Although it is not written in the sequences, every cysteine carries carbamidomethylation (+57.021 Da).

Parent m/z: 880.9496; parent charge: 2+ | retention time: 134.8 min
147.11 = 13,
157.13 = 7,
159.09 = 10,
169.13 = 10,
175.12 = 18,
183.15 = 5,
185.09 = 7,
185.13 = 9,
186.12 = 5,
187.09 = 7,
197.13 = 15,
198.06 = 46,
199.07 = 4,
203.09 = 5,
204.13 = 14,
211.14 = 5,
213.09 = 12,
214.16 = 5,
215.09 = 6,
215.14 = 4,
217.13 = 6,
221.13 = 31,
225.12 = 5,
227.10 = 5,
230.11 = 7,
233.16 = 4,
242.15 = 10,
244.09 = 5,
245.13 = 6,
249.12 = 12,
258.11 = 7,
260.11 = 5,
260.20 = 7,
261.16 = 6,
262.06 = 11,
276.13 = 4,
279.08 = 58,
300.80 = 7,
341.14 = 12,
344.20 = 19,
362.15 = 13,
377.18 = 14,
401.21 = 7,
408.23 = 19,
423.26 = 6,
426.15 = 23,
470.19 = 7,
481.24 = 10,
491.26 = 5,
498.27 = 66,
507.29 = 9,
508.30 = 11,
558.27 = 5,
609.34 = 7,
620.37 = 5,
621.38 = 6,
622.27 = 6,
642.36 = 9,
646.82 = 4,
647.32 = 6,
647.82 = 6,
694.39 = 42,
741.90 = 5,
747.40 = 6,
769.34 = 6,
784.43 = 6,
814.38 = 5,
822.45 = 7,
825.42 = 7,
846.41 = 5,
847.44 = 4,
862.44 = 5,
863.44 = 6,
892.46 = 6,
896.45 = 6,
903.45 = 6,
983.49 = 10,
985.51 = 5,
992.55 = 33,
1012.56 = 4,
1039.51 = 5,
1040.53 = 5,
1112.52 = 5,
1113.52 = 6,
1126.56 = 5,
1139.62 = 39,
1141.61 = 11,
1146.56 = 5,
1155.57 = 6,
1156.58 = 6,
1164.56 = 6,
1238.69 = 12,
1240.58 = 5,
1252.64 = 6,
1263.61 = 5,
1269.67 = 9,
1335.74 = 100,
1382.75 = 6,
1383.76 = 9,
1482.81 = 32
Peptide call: MM(ox)FPVFLGQPVPPER
Confidence: fair
Runners-up: M(ox)MFPVFLGQPVPPER - speculative
Source protein: glutathione transferase (Gstt3, A0A8I6GKZ0)
Position in protein: 175-189
Measured neutral mass: 1759.885 Da
Peak identities for the first candidate:
1335.74	y12
498.27	y4
279.08	b2
694.39	y6
1139.62	y10
992.55	y9
1482.81	y13
426.15	b3
344.20	internal FPV
175.12	y1
197.13	internal PV
362.15	b3-CH4SO
1238.69	y11
481.24	y4-NH3
169.13	internal PV-CO
642.36	internal PVFLGQ
822.45	y7
401.21	y3
1164.56	b10
245.13	internal FP
215.09	b2-CH4SO
622.27	b5
769.34	b6
261.16	internal FL
217.13	internal FP-CO
862.44	y8-NH3
491.26	internal FPVF
227.10	internal PE
741.90	y13(2+)
233.16	internal FL-CO

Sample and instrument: Biological source: Rattus norvegicus. Sample details: strain: Sprague-Dawley; material: liver; treatment: disulfiram; dose: 100 mg/kg body weight; medium: standard diet; time: 12 weeks. Proteolytic enzyme: trypsin. The spectra come from Q Exactive, and fragmentation was by HCD.